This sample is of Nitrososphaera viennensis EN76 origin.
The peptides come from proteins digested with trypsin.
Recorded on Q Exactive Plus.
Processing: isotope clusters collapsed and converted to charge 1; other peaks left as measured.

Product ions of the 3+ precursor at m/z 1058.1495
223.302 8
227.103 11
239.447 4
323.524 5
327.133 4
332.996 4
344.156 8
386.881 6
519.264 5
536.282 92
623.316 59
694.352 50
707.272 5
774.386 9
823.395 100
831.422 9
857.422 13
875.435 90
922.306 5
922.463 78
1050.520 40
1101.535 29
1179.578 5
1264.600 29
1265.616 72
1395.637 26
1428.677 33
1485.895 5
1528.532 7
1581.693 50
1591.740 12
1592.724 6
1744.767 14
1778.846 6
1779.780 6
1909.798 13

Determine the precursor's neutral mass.
By the relation M = (m/z − 1.00728) × 3, M is 3171.427 Da.

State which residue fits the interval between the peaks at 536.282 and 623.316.
Subtraction gives 87.034, which matches the residue mass of serine (S) (87.032).

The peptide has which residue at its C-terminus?
Arginine, written R.

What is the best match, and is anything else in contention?
AIDRGNFTPEYMGEYYSQQVEASPYTR 99%

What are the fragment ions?
227.103 internal PE; 327.133 internal YY; 344.156 internal SQQ; 536.282 y(4); 623.316 y(5); 694.352 y(6); 707.272 internal PEYMGE; 774.386 b(7); 823.395 y(7); 857.422 b(8)-H2O; 875.435 b(8); 922.463 y(8); 1050.520 y(9); 1101.535 b(10); 1264.600 b(11); 1265.616 y(11); 1395.637 b(12); 1428.677 y(12); 1581.693 b(14); 1591.740 y(13); 1744.767 b(15)